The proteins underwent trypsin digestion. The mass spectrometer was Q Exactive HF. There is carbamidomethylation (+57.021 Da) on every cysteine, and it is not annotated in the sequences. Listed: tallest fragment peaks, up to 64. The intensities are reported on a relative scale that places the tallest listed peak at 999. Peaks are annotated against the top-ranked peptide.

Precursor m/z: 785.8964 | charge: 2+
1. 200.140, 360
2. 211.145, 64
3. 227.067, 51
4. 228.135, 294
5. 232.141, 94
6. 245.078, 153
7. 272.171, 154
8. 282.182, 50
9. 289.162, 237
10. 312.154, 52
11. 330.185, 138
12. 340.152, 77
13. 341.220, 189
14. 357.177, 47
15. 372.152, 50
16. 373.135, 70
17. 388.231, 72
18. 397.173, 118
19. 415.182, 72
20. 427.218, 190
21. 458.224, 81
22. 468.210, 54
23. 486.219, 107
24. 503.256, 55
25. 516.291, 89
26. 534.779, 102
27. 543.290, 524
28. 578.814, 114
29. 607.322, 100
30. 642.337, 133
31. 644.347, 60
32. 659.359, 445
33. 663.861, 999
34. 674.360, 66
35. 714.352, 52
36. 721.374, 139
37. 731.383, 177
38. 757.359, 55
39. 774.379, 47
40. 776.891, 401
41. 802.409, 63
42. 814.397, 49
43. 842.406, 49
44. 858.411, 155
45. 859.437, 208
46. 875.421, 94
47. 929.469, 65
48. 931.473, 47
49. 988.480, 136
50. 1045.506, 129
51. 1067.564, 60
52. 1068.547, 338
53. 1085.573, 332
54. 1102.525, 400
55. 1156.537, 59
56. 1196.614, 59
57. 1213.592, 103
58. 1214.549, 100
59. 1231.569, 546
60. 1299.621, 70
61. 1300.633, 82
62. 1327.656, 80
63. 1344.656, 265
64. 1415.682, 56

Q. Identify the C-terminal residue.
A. Arginine (R)

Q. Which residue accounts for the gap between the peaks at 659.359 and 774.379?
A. The two peaks differ by 115.020; this matches aspartate (D), residue mass 115.027.

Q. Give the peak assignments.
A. 272.171 y2 | 659.359 y6 | 774.379 y7 | 1085.573 y10 | 543.290 y10 2+ | 578.814 y11 2+ | 607.322 y12 2+ | 663.861 y13 2+ | 721.374 y14 2+ | 245.078 b2 | 415.182 b4 | 486.219 b5 | 1299.621 b13 | 642.337 y6-NH3 | 757.359 y7-NH3 | 858.411 y8-NH3 | 1067.564 y10-H2O | 1068.547 y10-NH3 | 534.779 y10-NH3 2+ | 1196.614 y12-NH3 | 227.067 b2-H2O | 340.152 b3-H2O | 397.173 b4-H2O | 468.210 b5-H2O | 458.224 a5 | 776.891 p-H2O 2+ | 211.145 internal-PL | 282.182 internal-APL | 357.177 internal-DLGA | 427.218 internal-PLTD | 1300.633 b13 13C

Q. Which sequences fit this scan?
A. EDLGAPLTDSSGRPR
Confidence in the match: near certain, 99%

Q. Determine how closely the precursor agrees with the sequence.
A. Referenced to the computed m/z of 785.8946, the error is +2.3 ppm.

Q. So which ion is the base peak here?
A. You are looking at y13 2+ at m/z 663.861, which corresponds to the last 13 residues (LGAPLTDSSGRPR), charge 2+.

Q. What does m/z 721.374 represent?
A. The peak at m/z 721.374 belongs to y14 2+, i.e. the last 14 residues (DLGAPLTDSSGRPR), charge 2+.